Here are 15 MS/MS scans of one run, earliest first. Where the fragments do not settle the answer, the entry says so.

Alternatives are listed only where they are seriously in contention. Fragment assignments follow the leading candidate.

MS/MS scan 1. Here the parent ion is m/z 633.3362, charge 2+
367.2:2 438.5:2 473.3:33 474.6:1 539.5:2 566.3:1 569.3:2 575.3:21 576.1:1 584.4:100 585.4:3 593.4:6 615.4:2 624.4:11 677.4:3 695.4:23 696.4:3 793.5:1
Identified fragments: 473.3 y2; 367.2 b1; 695.4 b5-H3PO4; 584.4 prec-H3PO4^2; 624.4 prec-H2O^2; 696.4 b5-H3PO4 13C
Rank 1: [+229.1629]-HATSS[+79.9663]PK[+229.1629]
How sure: 80%
Competing matches: [+229.1629]-HATS[+79.9663]SPK[+229.1629] (confidence 15%)
The fragments leave the site open.
Protein: Adenylate cyclase type 9 (Adcy9, P51830)

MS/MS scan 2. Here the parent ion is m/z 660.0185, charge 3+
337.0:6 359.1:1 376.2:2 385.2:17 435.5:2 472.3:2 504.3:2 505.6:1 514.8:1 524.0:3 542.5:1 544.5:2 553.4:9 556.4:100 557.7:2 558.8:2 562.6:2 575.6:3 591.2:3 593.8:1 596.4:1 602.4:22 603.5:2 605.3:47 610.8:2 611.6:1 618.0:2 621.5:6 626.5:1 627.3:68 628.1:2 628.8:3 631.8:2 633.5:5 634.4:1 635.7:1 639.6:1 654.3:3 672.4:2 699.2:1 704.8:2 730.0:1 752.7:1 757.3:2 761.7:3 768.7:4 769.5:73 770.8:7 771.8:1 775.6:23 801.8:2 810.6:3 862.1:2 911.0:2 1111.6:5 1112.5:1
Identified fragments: 575.6 y3; 769.5 y5; 385.2 y5^2; 602.4 y8^2; 810.6 y12^2; 775.6 b5; 553.4 y8-H3PO4^2; 761.7 y12-H3PO4^2; 1111.6 b8-H3PO4; 556.4 b8-H3PO4^2; 605.3 b8^2 or b9-H3PO4^2; 627.3 prec-H3PO4^3; 1112.5 b8-H3PO4 13C
Rank 1: [+229.1629]-ELSSEPRT[+79.9663]PPAQK[+229.1629]
How sure: 90%
Elemental formula: C77[13C]8H143N20[15N]2O29P
Protein: Microtubule-associated protein 1A (Map1a, Q9QYR6)

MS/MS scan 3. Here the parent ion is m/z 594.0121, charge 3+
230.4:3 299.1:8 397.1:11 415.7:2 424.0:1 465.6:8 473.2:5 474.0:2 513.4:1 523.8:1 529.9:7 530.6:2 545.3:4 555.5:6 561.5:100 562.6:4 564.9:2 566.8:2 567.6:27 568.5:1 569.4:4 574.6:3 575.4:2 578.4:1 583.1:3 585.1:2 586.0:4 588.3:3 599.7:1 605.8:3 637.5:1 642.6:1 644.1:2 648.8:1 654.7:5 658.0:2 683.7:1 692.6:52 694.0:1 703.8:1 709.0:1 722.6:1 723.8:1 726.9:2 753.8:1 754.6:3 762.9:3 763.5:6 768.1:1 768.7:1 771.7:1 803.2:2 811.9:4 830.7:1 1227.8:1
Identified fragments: 529.9 y7^2; 692.6 y10^2; 397.1 b1; 561.5 prec-H3PO4^3; 588.3 prec-H2O^3
Rank 1: [+229.1629]-S[+79.9663]VLLLVC[+57.0215]NVPK[+229.1629]
How sure: 40%
Competing matches: [+229.1629]-S[+79.9663]PVEEVK[+229.1629]PK[+229.1629] (confidence 25%)
The evidence is split between these peptides.

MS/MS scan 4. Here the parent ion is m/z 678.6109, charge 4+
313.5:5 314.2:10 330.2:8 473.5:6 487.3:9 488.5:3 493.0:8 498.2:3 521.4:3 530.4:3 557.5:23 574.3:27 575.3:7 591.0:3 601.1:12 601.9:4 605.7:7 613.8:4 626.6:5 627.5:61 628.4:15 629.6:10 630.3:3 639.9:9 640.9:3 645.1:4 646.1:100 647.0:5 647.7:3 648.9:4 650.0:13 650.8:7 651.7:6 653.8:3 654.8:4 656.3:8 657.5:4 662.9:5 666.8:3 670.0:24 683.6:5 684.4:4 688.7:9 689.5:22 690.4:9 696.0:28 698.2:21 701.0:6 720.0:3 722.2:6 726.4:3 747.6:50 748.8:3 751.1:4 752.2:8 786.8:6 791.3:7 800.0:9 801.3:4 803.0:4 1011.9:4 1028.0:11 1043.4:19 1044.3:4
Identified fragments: 530.4 y3; 627.5 y4; 314.2 y4^2; 601.1 y7^2; 800.0 b15^2; 1043.4 b17^2; 521.4 b10-H3PO4^2; 747.6 b14-H2O^2; 330.2 a1; 628.4 y4 13C
Rank 1: [+229.1629]-QASGPSS[+79.9663]SGAATTVSEK[+229.1629]PGPK[+229.1629]
How sure: 30%
Competing matches: [+229.1629]-QASGPSSS[+79.9663]GAATTVSEK[+229.1629]PGPK[+229.1629] (confidence 25%); [+229.1629]-QAS[+79.9663]GPSSSGAATTVSEK[+229.1629]PGPK[+229.1629] (confidence 25%); [+229.1629]-QASGPS[+79.9663]SSGAATTVSEK[+229.1629]PGPK[+229.1629] (confidence 15%)
The fragments leave the site open.

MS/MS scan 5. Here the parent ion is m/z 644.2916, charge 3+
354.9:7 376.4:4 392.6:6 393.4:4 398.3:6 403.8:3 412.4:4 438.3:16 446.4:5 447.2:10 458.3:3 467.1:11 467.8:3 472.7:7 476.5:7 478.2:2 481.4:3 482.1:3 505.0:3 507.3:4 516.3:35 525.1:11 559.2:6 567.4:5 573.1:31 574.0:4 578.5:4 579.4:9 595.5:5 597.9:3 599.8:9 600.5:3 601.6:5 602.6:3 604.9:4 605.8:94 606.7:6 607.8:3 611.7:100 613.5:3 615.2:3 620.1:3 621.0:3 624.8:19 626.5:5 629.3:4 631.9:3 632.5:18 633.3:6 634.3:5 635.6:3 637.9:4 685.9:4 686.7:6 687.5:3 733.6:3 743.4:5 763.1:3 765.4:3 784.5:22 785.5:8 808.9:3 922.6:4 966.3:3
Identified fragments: 446.4 y4; 784.5 y8; 447.2 b6^2; 516.3 y15-H3PO4^3; 438.3 b6-H2O^2; 525.1 b8-H3PO4^2; 637.9 b11-H3PO4^2; 611.7 prec-H3PO4^3; 785.5 y8 13C
Rank 1: [+229.1629]-GSHS[+79.9663]QSSS[+79.9663]PGALTLGR
How sure: 35%
Competing matches: [+229.1629]-GS[+79.9663]HSQSSS[+79.9663]PGALTLGR (confidence 25%); [+229.1629]-GSHS[+79.9663]QSS[+79.9663]SPGALTLGR (confidence 10%); [+229.1629]-GSHSQS[+79.9663]SS[+79.9663]PGALTLGR (confidence 10%)
The fragments leave the site open.
Protein: Synapsin-1 (Syn1, O88935)

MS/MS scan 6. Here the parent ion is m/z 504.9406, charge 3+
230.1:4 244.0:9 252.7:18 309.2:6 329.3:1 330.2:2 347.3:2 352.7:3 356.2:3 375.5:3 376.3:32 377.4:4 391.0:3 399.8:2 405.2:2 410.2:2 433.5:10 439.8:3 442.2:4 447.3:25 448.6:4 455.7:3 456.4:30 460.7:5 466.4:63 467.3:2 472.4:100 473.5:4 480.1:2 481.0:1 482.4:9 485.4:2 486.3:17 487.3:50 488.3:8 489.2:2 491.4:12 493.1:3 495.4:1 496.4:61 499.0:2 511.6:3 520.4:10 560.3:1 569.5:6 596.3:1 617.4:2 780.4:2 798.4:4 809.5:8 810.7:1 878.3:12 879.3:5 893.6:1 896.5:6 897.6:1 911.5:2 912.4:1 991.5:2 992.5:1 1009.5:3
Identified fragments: 376.3 y1; 252.7 y2^2; 352.7 y4^2; 809.5 b5; 896.5 b6; 1009.5 b7; 569.5 b8^2; 486.3 y2-H2O; 487.3 y2-NH3; 596.3 b4-H3PO4; 356.2 b5-H3PO4^2; 798.4 b6-H3PO4; 878.3 b6-H2O; 399.8 b6-H3PO4^2; 439.8 b6-H2O^2; 911.5 b7-H3PO4; 456.4 b7-H3PO4^2; 496.4 b7-H2O^2; 520.4 b8-H3PO4^2; 466.4 a2; 472.4 prec-H3PO4^3; 377.4 y1 13C; 488.3 y2-NH3 13C; 810.7 b5 13C; 879.3 b6-H2O 13C; 897.6 b6 13C; 912.4 b7-H3PO4 13C
Rank 1: [+229.1629]-S[+79.9663]PSIDSIQK[+229.1629]
How sure: 65%
Competing matches: [+229.1629]-SPS[+79.9663]IDSIQK[+229.1629] (confidence 35%)
The fragments leave the site open.

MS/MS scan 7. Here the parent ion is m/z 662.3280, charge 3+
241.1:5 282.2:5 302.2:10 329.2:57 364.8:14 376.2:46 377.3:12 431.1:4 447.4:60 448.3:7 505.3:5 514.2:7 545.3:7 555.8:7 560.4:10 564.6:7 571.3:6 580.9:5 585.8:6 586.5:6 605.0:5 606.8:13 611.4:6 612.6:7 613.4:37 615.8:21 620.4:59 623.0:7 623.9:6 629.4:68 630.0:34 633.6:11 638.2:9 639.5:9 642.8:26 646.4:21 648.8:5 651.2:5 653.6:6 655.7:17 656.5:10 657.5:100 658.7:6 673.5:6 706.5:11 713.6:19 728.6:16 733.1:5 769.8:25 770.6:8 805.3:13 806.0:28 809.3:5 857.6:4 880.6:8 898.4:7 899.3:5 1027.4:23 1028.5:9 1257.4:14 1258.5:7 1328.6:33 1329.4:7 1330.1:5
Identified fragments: 376.2 y1; 447.4 y2; 560.4 y3; 657.5 y4; 329.2 y4^2; 728.6 y5; 364.8 y5^2; 857.6 y6; 898.4 b6; 1027.4 b7; 514.2 b7^2; 1257.4 b9; 629.4 b9^2; 1328.6 b10; 713.6 b11^2; 769.8 b12^2; 805.3 b13^2; 639.5 y4-H2O; 706.5 y12-H3PO4^2; 545.3 b3-H3PO4; 809.3 b5-H2O; 505.3 b7-H2O^2; 555.8 b8-H2O^2; 620.4 b9-H2O^2; 615.8 b10-H3PO4^2; 655.7 b10-H2O^2; 630.0 prec-H3PO4^3; 377.3 y1 13C; 899.3 b6 13C; 1028.5 b7 13C; 1258.5 b9 13C; 1329.4 b10 13C
Rank 1: [+229.1629]-DMS[+79.9663]PSAETEAPLAK[+229.1629]
How sure: 90%
Competing matches: [+229.1629]-DMSPS[+79.9663]AETEAPLAK[+229.1629] (confidence 5%)
The fragments leave the site open.
Elemental formula: C76[13C]8H140N17[15N]2O31PS
Protein: Microtubule-associated protein 4 (Map4, P27546)

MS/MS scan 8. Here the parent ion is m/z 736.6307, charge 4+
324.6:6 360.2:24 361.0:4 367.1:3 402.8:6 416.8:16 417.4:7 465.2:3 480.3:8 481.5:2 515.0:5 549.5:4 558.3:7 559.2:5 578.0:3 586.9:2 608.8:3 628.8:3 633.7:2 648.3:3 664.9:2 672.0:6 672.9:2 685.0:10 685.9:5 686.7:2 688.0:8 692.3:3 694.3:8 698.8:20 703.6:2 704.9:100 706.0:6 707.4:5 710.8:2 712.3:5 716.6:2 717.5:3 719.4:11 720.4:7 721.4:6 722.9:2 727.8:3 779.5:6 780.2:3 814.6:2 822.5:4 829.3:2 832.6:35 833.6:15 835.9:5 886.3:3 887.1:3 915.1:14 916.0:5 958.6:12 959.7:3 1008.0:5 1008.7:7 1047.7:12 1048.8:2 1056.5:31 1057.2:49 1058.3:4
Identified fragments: 779.5 y13^2; 835.9 y14^2; 915.1 y16^2; 958.6 y17^2; 1056.5 y19^2; 704.9 y19^3; 367.1 b1; 480.3 b2; 648.3 b4; 719.4 b5; 360.2 b5^2; 832.6 b6; 416.8 b6^2; 1047.7 y19-H2O^2; 814.6 b6-H2O; 685.0 b12-H2O^2; 720.4 b5 13C; 833.6 b6 13C
Rank 1: [+229.1629]-HIPAALPVSGTLSSS[+79.9663]NPDLLQSHHR
How sure: 50%
Competing matches: [+229.1629]-HIPAALPVSGTLSSSNPDLLQS[+79.9663]HHR (confidence 35%); [+229.1629]-HIPAALPVSGTLSS[+79.9663]SNPDLLQSHHR (confidence 10%)
The fragments leave the site open.
Protein: Rap guanine nucleotide exchange factor 2 (Rapgef2, Q8CHG7)

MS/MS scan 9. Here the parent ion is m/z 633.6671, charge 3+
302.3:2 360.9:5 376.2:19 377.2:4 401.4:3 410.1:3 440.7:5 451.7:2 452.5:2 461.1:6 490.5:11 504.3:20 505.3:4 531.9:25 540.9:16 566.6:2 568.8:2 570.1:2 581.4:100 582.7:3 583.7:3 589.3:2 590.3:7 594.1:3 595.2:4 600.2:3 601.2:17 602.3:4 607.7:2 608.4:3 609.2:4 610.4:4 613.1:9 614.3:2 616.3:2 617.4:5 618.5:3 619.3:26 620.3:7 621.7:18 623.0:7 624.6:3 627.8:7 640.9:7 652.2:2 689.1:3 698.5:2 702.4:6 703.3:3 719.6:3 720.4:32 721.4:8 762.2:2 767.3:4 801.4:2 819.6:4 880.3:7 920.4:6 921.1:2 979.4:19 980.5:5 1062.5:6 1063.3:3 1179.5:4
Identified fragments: 376.2 y1; 504.3 y2; 619.3 y3; 720.4 y4; 920.4 y6; 624.6 y9^2; 767.3 b5; 880.3 b6; 440.7 b6^2; 979.4 b7; 490.5 b7^2; 540.9 b8^2; 1179.5 b9; 590.3 b9^2; 640.9 b10^2; 702.4 y4-H2O; 1062.5 b8-H2O; 531.9 b8-H2O^2; 581.4 b9-H2O^2 or b3; 601.2 prec-H3PO4^3; 377.2 y1 13C; 505.3 y2 13C; 620.3 y3 13C; 703.3 y4-H2O 13C; 721.4 y4 13C; 980.5 b7 13C; 1063.3 b8-H2O 13C
Rank 1: [+229.1629]-SS[+79.9663]PADLVTVTDQK[+229.1629]
How sure: 85%
Competing matches: [+229.1629]-S[+79.9663]SPADLVTVTDQK[+229.1629] (confidence 10%)
The fragments leave the site open.
Elemental formula: C73[13C]8H138N17[15N]2O30P
Protein: Inositol monophosphatase 1 (Impa1, O55023)

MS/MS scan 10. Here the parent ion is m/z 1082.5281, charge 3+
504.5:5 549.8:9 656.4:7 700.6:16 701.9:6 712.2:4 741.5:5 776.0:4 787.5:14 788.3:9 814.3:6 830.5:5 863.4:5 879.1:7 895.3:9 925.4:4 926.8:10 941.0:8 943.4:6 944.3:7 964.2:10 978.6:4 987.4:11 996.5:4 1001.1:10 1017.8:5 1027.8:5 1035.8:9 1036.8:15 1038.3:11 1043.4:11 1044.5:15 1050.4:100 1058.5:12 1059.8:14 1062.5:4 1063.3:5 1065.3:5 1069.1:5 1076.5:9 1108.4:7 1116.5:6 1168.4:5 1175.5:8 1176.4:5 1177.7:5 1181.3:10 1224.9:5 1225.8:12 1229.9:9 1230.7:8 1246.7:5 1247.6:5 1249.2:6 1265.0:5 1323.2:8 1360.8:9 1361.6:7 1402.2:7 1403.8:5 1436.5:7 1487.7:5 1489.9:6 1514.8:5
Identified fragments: 700.6 y6; 787.5 y7; 1076.5 y9; 1175.5 y10; 1246.7 y11; 1360.8 y12; 1489.9 y13; 1017.8 b5; 656.4 b7^2; 879.1 b12^2; 943.4 b13^2; 1035.8 b15^2; 1229.9 b18^2; 1058.5 y9-H2O; 987.4 b15-H3PO4^2; 1036.8 b16-H3PO4^2; 1116.5 b17-H3PO4^2; 1181.3 b18-H3PO4^2; 1224.9 b19-H3PO4^2; 1050.4 prec-H3PO4^3; 1176.4 y10 13C; 1247.6 y11 13C; 1361.6 y12 13C
Rank 1: [+229.1629]-SVK[+229.1629]EDT[+79.9663]LSTGAEENAVC[+57.0215]ESPVETVR
How sure: 35%
Competing matches: [+229.1629]-SVK[+229.1629]EDTLS[+79.9663]TGAEENAVC[+57.0215]ESPVETVR (confidence 30%); [+229.1629]-SVK[+229.1629]EDTLST[+79.9663]GAEENAVC[+57.0215]ESPVETVR (confidence 20%); [+229.1629]-S[+79.9663]VK[+229.1629]EDTLSTGAEENAVC[+57.0215]ESPVETVR (confidence 10%)
The fragments leave the site open.
Protein: Breast carcinoma-amplified sequence 1 homolog (Bcas1, Q80YN3)

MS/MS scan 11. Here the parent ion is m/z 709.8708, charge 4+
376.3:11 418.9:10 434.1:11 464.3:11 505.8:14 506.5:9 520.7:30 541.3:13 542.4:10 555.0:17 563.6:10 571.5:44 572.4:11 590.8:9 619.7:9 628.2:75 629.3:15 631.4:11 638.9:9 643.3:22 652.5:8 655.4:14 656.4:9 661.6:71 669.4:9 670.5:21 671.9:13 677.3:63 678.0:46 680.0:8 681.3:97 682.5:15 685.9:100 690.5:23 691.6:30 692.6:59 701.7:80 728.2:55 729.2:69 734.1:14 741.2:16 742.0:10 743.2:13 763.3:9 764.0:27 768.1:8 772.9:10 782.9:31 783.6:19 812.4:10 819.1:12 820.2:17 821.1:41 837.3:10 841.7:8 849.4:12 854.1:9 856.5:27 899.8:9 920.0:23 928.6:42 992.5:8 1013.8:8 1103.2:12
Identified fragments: 376.3 y1; 856.5 y6; 728.2 y12^2; 899.8 y16^2; 669.4 b5-H2O; 782.9 b14-H2O^2; 685.9 prec-H3PO4^4
Rank 1: [+229.1629]-SLGSLS[+79.9663]QGSANATVLDVAQTGGHK[+229.1629]
How sure: 35%
Competing matches: [+229.1629]-SLGS[+79.9663]LSQGSANATVLDVAQTGGHK[+229.1629] (confidence 35%); [+229.1629]-S[+79.9663]LGSLSQGSANATVLDVAQTGGHK[+229.1629] (confidence 20%); [+229.1629]-SLGSLSQGS[+79.9663]ANATVLDVAQTGGHK[+229.1629] (confidence 10%)
The fragments leave the site open.
Protein: Rap guanine nucleotide exchange factor 2 (Rapgef2, Q8CHG7)

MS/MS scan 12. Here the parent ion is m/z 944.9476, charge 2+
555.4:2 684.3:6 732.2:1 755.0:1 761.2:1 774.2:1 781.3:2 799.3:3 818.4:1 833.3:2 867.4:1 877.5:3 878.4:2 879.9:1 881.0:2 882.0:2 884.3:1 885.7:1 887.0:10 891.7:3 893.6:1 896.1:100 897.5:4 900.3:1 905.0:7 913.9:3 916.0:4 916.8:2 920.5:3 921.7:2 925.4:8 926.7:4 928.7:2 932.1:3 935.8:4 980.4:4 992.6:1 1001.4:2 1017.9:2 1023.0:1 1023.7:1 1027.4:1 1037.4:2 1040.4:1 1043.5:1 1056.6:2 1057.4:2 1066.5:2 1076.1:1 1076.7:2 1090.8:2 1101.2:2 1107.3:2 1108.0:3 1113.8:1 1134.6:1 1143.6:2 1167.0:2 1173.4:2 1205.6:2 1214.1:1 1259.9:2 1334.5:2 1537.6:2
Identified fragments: 555.4 y5; 684.3 y6; 799.3 y7; 1205.6 b9; 781.3 y7-H2O; 897.5 y8-NH3; 877.5 b7-H3PO4; 896.1 prec-H3PO4^2; 935.8 prec-H2O^2; 878.4 b7-H3PO4 13C
Rank 1: [+229.1629]-TSFS[+79.9663]VGSDDELGPIR
How sure: 45%
Competing matches: [+229.1629]-TS[+79.9663]FSVGSDDELGPIR (confidence 30%); [+229.1629]-T[+79.9663]SFSVGSDDELGPIR (confidence 10%)
The fragments leave the site open.
Protein: Rho GTPase-activating protein 35 (Arhgap35, Q91YM2)

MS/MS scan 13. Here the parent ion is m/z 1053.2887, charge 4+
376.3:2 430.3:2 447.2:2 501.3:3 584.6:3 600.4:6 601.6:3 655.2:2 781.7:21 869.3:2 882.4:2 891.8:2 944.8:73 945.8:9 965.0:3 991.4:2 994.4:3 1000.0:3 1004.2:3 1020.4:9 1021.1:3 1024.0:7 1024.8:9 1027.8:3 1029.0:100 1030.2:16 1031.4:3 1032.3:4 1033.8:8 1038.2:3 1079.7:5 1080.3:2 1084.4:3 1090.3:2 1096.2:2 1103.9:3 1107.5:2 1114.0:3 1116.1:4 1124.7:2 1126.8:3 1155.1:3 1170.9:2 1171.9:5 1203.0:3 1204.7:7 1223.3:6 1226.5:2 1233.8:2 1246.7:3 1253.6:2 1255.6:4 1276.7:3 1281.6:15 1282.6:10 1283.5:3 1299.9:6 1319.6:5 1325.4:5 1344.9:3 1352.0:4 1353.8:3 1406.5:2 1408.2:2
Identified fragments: 376.3 y1; 447.2 y2; 1020.4 y7; 781.7 y10^2; 501.3 b3; 600.4 b4; 1325.4 b20^2; 1281.6 b11-H2O; 1029.0 prec-H3PO4^4; 1282.6 b11-H2O 13C
Rank 1: [+229.1629]-EAAVPEEEGGTPEK[+229.1629]EIS[+79.9663]IEDAK[+229.1629]LEGEEEAK[+229.1629]
How sure: 70%
Competing matches: [+229.1629]-EAAVPEEEGGT[+79.9663]PEK[+229.1629]EISIEDAK[+229.1629]LEGEEEAK[+229.1629] (confidence 25%)
The fragments leave the site open.
Protein: Ryanodine receptor 2 (Ryr2, E9Q401)

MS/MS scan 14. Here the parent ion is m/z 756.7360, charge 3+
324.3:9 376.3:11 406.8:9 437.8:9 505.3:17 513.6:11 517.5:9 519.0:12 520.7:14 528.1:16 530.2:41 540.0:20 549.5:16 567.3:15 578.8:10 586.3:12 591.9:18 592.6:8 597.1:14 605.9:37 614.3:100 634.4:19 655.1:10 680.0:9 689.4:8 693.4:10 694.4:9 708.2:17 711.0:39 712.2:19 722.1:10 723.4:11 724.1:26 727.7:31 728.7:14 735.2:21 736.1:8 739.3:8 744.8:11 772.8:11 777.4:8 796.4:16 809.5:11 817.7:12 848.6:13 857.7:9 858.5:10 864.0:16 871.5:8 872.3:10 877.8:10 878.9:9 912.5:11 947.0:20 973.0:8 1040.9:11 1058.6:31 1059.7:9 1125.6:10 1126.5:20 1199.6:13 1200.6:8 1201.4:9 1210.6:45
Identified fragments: 376.3 y1; 505.3 y2; 634.4 y3; 1058.6 y7; 530.2 y7^2; 586.3 y8^2; 567.3 b3; 549.5 b7^2; 1210.6 b8; 605.9 b8^2; 947.0 b14^2; 724.1 prec-H3PO4^3; 1059.7 y7 13C
Rank 1: [+229.1629]-LSHS[+79.9663]DTFIPLLTEEK[+229.1629]
How sure: 45%
Competing matches: [+229.1629]-LSHSDT[+79.9663]FIPLLTEEK[+229.1629] (confidence 35%); [+229.1629]-LS[+79.9663]HSDTFIPLLTEEK[+229.1629] (confidence 15%)
The fragments leave the site open.
Protein: Voltage-gated potassium channel regulatory subunit KCNF1 (Kcnf1, Q7TSH7)

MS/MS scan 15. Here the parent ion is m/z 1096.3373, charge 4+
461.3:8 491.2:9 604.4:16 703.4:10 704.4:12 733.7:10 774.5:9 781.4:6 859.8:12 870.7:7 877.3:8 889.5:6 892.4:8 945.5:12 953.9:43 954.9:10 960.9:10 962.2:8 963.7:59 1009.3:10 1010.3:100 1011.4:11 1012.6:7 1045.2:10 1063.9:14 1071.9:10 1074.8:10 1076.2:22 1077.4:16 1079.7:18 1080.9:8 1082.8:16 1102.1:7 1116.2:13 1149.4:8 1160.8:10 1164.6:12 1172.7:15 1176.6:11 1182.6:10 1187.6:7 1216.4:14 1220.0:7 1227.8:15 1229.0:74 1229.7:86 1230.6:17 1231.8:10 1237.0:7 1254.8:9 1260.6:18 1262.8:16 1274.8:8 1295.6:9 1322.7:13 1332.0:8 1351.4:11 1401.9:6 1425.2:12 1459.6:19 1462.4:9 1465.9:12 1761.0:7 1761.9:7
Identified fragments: 491.2 y2; 604.4 y3; 703.4 y4; 774.5 y5; 889.5 y6; 1164.6 y9; 1465.9 y12; 733.7 y12^2; 963.7 y16^2; 1182.6 y20^2; 1295.6 y22^2; 953.9 b13^2; 1010.3 b14^2; 1116.2 b16^2; 1172.7 b17^2; 1229.7 b18^2; 1351.4 b20^2; 1401.9 b21^2; 1459.6 b22^2; 1071.9 prec-H3PO4^4
Rank 1: [+229.1629]-LIEGLK[+229.1629]S[+79.9663]PDTSLLLPDLLPM[+15.9949]TDPFGSTSDAVIDK[+229.1629]
How sure: 65%
Competing matches: [+229.1629]-LIEGLK[+229.1629]SPDTS[+79.9663]LLLPDLLPM[+15.9949]TDPFGSTSDAVIDK[+229.1629] (confidence 25%); [+229.1629]-LIEGLK[+229.1629]SPDT[+79.9663]SLLLPDLLPM[+15.9949]TDPFGSTSDAVIDK[+229.1629] (confidence 10%)
The fragments leave the site open.
Protein: AP2-associated protein kinase 1 (Aak1, Q3UHJ0)

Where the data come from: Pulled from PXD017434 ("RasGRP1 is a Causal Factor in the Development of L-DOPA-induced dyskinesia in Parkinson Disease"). In terms of species, the sample is from Mus musculus. Striatum lysed in RIPA, acetone precipitated, reduced/alkylated, trypsin digested, TMT labelled and pooled; phosphopeptides enriched with Fe-NTA; nanoLC on PepMap C18 (240 min gradient), Orbitrap Fusion SPS-MS3. The digestion used trypsin. Spectra were acquired by CID fragmentation; the instrument was Orbitrap Fusion. Low-resolution MS/MS; allow 0.5 m/z on fragment masses.